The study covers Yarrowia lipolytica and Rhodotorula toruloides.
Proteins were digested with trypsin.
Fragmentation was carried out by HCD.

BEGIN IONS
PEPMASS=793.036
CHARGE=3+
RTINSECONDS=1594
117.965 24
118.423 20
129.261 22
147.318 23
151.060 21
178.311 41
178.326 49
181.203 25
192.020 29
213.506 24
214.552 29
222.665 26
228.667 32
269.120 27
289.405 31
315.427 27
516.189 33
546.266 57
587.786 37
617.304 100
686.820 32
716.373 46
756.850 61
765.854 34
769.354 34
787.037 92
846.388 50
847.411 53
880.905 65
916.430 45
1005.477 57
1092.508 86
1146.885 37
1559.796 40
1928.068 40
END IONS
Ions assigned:
  546.266 y6
  617.304 y7
  686.820 b13^2
  716.373 y8
  756.850 b15-H2O^2
  765.854 b15^2
  787.037 parent-H2O^3
  846.388 y18^2
  847.411 y9
  880.905 b17^2
  916.430 b18^2
  1005.477 y11
  1092.508 y12
Assignment: ASFSRHPTSEGQSGTMVAAGGADR (fairly confident)
Mods: none; Explained intensity: 54%; Bonds covered: 7 of 23; Precursor neutral mass: 2376.086 Da; Order taken from the database: A1-H6, P7-Q12, G14-T15, A19-R24